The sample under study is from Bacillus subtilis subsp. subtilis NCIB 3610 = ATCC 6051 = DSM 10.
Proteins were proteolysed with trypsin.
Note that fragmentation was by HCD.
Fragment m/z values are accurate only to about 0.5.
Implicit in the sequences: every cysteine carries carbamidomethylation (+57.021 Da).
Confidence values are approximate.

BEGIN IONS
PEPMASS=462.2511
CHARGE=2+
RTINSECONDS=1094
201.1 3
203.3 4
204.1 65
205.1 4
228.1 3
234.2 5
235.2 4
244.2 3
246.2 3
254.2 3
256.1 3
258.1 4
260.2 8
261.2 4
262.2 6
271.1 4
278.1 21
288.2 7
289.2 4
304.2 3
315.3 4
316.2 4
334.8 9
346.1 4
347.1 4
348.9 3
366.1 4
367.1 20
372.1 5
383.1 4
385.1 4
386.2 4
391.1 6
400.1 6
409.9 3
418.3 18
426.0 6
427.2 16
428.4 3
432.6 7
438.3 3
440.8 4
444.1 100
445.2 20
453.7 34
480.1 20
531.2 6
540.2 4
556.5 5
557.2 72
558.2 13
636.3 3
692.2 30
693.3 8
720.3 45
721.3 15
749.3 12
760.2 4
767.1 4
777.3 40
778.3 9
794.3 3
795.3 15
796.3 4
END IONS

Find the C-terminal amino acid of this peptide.
K = lysine.

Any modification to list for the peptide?
Nope.

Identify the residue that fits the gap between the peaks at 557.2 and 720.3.
Delta = 163.1; match: tyrosine (Y) (residue mass 163.1).

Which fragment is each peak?
m/z 204.1: y2
m/z 258.1: b2
m/z 367.1: y3
m/z 426.0: b4-H2O
m/z 427.2: b4-NH3
m/z 444.1: b4
m/z 445.2: b4 13C
m/z 480.1: y4
m/z 540.2: b5-NH3
m/z 557.2: b5
m/z 558.2: b5 13C
m/z 720.3: b6
m/z 721.3: b6 13C
m/z 749.3: y7-H2O
m/z 760.2: b7-NH3
m/z 777.3: b7
m/z 778.3: b7 13C

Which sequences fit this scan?
RTADLYGK
Confidence: 99%

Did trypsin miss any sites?
Total missed: 1 (after R1).

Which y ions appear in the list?
y2, y3 and y4.